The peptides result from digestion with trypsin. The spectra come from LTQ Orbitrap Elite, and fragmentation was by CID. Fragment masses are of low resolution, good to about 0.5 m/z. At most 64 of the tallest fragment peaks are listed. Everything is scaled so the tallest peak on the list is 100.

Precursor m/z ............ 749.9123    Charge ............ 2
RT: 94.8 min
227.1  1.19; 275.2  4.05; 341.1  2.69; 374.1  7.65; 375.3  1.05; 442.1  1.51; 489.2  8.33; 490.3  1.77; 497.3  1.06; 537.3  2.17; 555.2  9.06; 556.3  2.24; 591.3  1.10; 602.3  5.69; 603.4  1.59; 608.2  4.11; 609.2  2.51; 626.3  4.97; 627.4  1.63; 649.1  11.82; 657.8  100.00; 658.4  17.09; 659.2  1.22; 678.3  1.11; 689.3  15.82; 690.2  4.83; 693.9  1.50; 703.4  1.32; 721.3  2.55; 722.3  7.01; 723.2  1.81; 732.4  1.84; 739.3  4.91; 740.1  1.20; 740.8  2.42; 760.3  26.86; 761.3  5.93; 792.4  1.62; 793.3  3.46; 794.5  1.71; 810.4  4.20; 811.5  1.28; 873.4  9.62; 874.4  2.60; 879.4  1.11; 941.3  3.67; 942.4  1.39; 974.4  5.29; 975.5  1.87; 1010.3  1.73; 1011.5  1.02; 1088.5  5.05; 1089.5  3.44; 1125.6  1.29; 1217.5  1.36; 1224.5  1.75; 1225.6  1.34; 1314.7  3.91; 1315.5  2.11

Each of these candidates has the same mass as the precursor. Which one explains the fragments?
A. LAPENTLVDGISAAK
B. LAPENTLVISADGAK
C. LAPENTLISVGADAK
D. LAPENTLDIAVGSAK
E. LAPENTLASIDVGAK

E. Matched fragment ions of the b and y series: 12 for A, 12 for B, 10 for C, 10 for D and 19 for E.

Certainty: 99%
Annotated peaks: 275.2 -> y3; 374.1 -> y4; 375.3 -> y4 13C; 489.2 -> y5; 490.3 -> y5 13C; 602.3 -> y6; 603.4 -> y6 13C; 608.2 -> b6-H2O; 626.3 -> b6; 627.4 -> b6 13C; 649.1 -> y13-H2O++; 657.8 -> y13++; 689.3 -> y7; 690.2 -> y7 13C; 721.3 -> b7-H2O; 722.3 -> b7-NH3; 723.2 -> b7-NH3 13C; 739.3 -> b7; 740.1 -> b7 13C; 740.8 -> parent-H2O++; 760.3 -> y8; 761.3 -> y8 13C; 793.3 -> b8-NH3; 794.5 -> b8-NH3 13C; 810.4 -> b8; 811.5 -> b8 13C; 873.4 -> y9; 874.4 -> y9 13C; 974.4 -> y10; 975.5 -> y10 13C; 1088.5 -> y11; 1089.5 -> y11 13C; 1224.5 -> b12; 1225.6 -> b12 13C; 1314.7 -> y13; 1315.5 -> y13 13C